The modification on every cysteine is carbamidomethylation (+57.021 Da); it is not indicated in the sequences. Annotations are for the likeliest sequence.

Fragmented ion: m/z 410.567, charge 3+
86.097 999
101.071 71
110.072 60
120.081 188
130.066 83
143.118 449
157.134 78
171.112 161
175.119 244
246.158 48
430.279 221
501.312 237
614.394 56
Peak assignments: 86.10 (immonium L/I), 143.12 (a2), 175.12 (y1), 501.31 (y5), 430.28 (y4), 171.11 (b2), 101.07 (immonium Q), 614.39 (y6), 246.16 (y2)
Best match: GLESTQIAALAR [0.99]
Modified residues: none; Chemical formula: C52H92N16O18; Theoretical neutral mass: 1228.6776 Da; Matched intensity: 86%; Backbone bonds with an ion: 6 of 11; Order not shown by the fragments: G1-L2, E3-Q6, A9-L10

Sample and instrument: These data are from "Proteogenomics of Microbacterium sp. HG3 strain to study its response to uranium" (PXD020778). This one is from Microbacterium sp. Sample conditions: strain: HG3. Digest: trypsin. The peptides were measured on Q Exactive HF.